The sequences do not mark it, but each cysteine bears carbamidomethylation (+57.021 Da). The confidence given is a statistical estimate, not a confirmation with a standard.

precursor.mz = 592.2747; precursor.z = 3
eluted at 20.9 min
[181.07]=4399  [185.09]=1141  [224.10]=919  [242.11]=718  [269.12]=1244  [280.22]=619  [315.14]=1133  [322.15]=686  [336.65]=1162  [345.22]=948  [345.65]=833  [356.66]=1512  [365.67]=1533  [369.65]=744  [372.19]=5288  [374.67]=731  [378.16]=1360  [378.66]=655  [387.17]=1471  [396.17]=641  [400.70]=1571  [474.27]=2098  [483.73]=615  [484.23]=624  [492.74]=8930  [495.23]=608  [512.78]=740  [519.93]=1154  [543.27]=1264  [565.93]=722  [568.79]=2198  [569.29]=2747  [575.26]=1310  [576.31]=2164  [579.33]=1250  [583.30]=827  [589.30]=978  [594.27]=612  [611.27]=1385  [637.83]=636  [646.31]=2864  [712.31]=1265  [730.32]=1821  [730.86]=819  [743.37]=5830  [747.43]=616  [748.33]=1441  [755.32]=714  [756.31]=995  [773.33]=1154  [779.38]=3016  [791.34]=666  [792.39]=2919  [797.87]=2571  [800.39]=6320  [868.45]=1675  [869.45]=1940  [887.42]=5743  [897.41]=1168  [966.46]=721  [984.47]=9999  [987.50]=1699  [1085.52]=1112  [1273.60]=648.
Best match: [Carbamyl]-HPSHSTTPSGPGDEVAR (99%)
Mods: carbamylation on the N-terminus
Elemental formula: C72H111N25O28
Calculated monoisotopic mass: 1773.8030 Da
Error: -0.4 ppm
Explained intensity: 63%
Bond coverage: 11 of 16
From protein: Arfaptin-2 (ARFIP2, P53365)
Observed mass: 1773.802 Da
Residues whose order the peaks leave open: P2-H4, S5-T6, V15-R17
Interpreted peaks: 345.22 is y3, 474.27 is y4, 589.30 is y5, 646.31 is y6, 743.37 is y7, 372.19 is y7(2+), 800.39 is y8, 400.70 is y8(2+), 887.42 is y9, 984.47 is y10, 492.74 is y10(2+), 1085.52 is y11, 543.27 is y11(2+), 1273.60 is y13, 797.87 is y16(2+), 181.07 is b1, 345.65 is b6(2+), 791.34 is b7, 396.17 is b7(2+), 315.14 is y6-NH3(2+), 966.46 is y10-H2O, 483.73 is y10-H2O(2+), 484.23 is y10-NH3(2+), 336.65 is b6-H2O(2+), 773.33 is b7-H2O, 387.17 is b7-H2O(2+), 185.09 is internal PS, 224.10 is internal PSG-H2O, 242.11 is internal PSG, 322.15 is internal PSH, 611.27 is internal PSHSTT

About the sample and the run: Taxon: Homo sapiens. Conditions of this sample: strain: BT-474; material: cultured breast cancer cells; extract: full proteome, hydrophilic strong anion exchange fractionation; fraction: 7. The sample was digested using trypsin. Ions fragmented via HCD.